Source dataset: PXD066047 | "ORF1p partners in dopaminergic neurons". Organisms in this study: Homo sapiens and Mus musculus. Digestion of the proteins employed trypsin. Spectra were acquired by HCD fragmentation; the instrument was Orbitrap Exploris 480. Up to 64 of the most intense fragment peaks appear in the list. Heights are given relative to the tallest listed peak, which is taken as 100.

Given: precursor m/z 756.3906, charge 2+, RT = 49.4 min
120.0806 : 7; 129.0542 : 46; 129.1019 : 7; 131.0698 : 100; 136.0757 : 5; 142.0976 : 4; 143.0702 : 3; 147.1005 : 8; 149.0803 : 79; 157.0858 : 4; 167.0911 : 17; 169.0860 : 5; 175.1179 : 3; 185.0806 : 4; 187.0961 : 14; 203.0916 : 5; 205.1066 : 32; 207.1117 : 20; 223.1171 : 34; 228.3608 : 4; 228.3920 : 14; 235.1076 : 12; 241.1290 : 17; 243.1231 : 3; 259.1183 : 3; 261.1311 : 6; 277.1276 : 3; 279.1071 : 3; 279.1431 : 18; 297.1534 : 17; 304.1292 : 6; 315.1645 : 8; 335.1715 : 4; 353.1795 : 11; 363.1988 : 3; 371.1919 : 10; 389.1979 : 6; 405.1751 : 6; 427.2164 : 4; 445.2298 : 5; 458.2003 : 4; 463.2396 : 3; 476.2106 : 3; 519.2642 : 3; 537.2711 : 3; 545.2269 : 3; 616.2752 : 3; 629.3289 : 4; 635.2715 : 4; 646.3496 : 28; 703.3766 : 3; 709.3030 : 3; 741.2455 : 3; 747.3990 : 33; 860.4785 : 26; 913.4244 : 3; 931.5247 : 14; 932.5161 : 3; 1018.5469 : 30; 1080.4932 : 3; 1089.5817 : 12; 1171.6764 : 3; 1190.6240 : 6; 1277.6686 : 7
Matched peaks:
363.1988  y(3) +SRT
646.3496  y(6) +PSV
747.3990  y(7) +T
860.4785  y(8) +I
931.5247  y(9) +A
1018.5469  y(10) +S
1089.5817  y(11) +A
1190.6240  y(12) +T
1277.6686  y(13) +S
235.1076  b(2) +SF
629.3289  y(6)-NH3
304.1292  b(3)-H2O
405.1751  b(4)-H2O
476.2106  b(5)-H2O
207.1117  a(2)
371.1919  internal-PSVS
120.0806  F immonium
Best candidate: SFSTASAITPSVSRT
Confidence: firm
Mods: none; Theoretical neutral mass: 1510.7627 Da; Error: +2.6 ppm; Intensity explained: 30%; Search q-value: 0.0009; Protein match: Keratin, type II cytoskeletal 5 (KRT5, P13647); Specificity: one end was not made by the enzyme; Order not shown by the fragments: S1-F2, P10-V12, S13-T15